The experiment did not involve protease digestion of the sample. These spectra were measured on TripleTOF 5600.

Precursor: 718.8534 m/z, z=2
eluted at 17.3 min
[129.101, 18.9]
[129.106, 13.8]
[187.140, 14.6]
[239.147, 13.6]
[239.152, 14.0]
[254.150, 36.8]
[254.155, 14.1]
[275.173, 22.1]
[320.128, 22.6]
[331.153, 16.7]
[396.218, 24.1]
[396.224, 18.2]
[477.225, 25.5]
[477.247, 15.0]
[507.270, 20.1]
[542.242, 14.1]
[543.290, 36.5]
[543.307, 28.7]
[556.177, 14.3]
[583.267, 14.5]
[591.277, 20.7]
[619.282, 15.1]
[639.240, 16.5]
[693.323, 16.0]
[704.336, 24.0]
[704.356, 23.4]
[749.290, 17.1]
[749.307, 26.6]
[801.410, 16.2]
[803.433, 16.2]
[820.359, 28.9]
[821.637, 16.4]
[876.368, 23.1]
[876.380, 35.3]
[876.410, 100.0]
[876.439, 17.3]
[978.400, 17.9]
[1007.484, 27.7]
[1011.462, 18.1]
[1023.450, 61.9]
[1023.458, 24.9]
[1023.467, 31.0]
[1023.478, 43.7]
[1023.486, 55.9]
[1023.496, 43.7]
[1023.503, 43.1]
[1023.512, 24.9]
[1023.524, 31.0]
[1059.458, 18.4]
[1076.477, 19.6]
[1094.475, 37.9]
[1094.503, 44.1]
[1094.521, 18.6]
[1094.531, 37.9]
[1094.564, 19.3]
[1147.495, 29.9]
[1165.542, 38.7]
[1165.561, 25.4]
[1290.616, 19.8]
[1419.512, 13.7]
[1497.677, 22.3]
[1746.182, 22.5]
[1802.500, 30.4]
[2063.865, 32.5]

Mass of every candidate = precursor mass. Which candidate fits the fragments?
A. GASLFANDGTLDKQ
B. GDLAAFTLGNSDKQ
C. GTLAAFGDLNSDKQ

GTLAAFGDLNSDKQ, choice C.

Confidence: 0.99
Matched peaks: 254.150 b3-H2O, 275.173 y2, 396.224 b5-H2O, 477.225 y4, 543.290 b6-H2O, 583.267 y11++, 591.277 y5, 704.356 y6, 876.410 y8, 1023.478 y9, 1094.503 y10, 1165.542 y11, 1290.616 b13